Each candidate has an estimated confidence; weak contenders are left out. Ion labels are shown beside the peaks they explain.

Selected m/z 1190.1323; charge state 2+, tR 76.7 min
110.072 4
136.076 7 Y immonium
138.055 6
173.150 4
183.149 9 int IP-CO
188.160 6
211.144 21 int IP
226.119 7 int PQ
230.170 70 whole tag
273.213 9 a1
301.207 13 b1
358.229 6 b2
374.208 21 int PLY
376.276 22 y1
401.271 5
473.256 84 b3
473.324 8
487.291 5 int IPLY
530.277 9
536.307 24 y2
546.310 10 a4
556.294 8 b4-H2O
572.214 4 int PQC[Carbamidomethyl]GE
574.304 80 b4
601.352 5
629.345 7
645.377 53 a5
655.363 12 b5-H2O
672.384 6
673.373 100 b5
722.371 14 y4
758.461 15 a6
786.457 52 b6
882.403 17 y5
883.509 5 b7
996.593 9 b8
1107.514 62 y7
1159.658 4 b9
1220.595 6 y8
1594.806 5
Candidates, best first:
#1 [TMT6plex]-AGDTVIPLYIPQC[Carbamidomethyl]GEC[Carbamidomethyl]K[TMT6plex]: secure
Mods: a TMT 6/10/11-plex tag on the N-terminus, carbamidomethylation on C13, carbamidomethylation on C16 and a TMT 6/10/11-plex tag on K17 | Molecular formula: C99[13C]8H173N23[15N]2O31S2 | Matched intensity: 92% | Cleavages seen: 14 of 16 | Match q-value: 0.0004 | Protein match: Alcohol dehydrogenase class-3 (Adh5, P28474) | Taxon: Mus musculus | Precursor neutral mass: 2378.250 Da

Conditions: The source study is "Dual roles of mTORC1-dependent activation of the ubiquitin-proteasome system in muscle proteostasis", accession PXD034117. The origin of the sample is Mus musculus. Experimental condition: material: skeletal muscle. Proteolytic enzyme: trypsin. The instrument was Q Exactive HF.